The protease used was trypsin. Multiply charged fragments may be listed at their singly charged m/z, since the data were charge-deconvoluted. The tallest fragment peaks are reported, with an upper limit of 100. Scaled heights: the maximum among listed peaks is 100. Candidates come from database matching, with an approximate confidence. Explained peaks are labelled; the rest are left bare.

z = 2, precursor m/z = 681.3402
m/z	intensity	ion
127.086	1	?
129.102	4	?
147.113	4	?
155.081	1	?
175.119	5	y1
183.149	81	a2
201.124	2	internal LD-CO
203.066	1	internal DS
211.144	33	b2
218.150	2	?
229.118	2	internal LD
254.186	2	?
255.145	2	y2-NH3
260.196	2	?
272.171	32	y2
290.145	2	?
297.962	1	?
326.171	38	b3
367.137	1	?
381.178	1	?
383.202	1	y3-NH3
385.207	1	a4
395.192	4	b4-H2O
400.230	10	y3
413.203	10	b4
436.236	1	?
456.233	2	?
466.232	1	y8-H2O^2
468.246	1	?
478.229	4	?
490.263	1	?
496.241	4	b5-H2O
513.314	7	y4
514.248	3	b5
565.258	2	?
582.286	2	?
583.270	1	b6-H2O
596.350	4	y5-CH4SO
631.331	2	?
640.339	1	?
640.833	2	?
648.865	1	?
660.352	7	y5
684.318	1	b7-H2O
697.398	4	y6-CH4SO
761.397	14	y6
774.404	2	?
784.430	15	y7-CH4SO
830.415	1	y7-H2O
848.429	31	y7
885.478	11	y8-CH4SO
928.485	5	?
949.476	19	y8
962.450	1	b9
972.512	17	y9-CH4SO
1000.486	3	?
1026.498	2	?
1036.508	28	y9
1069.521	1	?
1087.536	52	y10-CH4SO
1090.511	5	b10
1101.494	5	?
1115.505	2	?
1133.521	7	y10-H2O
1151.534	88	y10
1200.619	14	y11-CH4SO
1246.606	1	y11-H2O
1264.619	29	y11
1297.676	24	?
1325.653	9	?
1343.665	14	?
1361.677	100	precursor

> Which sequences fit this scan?
PLDSTSTM[Oxidation]LQPR (confidence 0.99)